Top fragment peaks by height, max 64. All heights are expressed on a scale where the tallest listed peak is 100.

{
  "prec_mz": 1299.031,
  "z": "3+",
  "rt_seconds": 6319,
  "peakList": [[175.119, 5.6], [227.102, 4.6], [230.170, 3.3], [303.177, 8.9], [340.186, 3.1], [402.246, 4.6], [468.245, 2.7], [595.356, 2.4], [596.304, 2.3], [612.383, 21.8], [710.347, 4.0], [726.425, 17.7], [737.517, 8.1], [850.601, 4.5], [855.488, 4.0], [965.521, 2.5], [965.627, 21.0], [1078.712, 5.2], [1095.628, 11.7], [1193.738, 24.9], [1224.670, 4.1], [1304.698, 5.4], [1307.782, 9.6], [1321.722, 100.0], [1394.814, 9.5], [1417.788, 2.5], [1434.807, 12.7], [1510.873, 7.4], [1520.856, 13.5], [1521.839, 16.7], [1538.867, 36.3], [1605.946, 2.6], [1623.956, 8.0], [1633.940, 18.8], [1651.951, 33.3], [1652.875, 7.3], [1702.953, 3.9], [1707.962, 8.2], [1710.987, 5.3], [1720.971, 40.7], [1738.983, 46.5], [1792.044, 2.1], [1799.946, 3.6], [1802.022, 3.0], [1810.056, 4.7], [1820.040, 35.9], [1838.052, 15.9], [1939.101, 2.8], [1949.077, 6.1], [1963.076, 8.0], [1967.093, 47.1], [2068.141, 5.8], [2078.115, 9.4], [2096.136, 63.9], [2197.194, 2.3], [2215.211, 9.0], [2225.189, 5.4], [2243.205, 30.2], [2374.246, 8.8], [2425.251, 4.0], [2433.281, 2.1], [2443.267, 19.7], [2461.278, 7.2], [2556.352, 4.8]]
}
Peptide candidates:
- (+304.21)-K(+304.21)LDLDNSGSLSVEEFMSLPELQQNPLVQR (0.99)
Calculated monoisotopic mass: 3894.0694 Da | Matched intensity: 95% | Cleavages seen: 24 of 28 | Taxon: Rattus norvegicus
Ions assigned:
* 175.119 = y(1)
* 227.102 = PE internal
* 303.177 = y(2)
* 340.186 = LPE internal
* 402.246 = y(3)
* 468.245 = PELQ internal
* 595.356 = y(5)-NH3
* 596.304 = PELQQ internal
* 612.383 = y(5)
* 710.347 = PELQQN internal
* 726.425 = y(6)
* 737.517 = b(1)
* 850.601 = b(2)
* 965.521 = y(8)-NH3
* 965.627 = b(3)
* 1078.712 = b(4)
* 1095.628 = y(9)
* 1193.738 = b(5)
* 1224.670 = y(10)
* 1304.698 = y(11)-NH3
* 1307.782 = b(6)
* 1321.722 = y(11)
* 1394.814 = b(7)
* 1417.788 = y(12)-NH3
* 1434.807 = y(12)
* 1510.873 = a(9)
* 1520.856 = b(9)-H2O
* 1521.839 = y(13)
* 1538.867 = b(9)
* 1623.956 = a(10)
* 1633.940 = b(10)-H2O
* 1651.951 = b(10)
* 1652.875 = y(14)
* 1710.987 = a(11)
* 1720.971 = b(11)-H2O
* 1738.983 = b(11)
* 1799.946 = y(15)
* 1810.056 = a(12)
* 1820.040 = b(12)-H2O
* 1838.052 = b(12)
* 1939.101 = a(13)
* 1949.077 = b(13)-H2O
* 1967.093 = b(13)
* 2068.141 = a(14)
* 2078.115 = b(14)-H2O
* 2096.136 = b(14)
* 2215.211 = a(15)
* 2225.189 = b(15)-H2O
* 2243.205 = b(15)
* 2374.246 = b(16)
* 2433.281 = a(17)
* 2443.267 = b(17)-H2O
* 2461.278 = b(17)
* 2556.352 = b(18)-H2O

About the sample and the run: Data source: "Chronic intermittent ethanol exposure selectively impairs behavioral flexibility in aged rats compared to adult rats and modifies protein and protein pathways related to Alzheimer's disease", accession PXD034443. Sample source (organism): Rattus norvegicus. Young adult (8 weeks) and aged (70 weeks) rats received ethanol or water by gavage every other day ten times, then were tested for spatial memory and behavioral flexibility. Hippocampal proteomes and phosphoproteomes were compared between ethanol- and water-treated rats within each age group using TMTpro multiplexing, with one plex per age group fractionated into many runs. Experimental condition: material: hippocampus; time: young adult (8 weeks old at start); tmt mix: ethanol gavage and water gavage rats; fraction: 5. The proteins had been digested by trypsin. MS instrument: Q Exactive HF.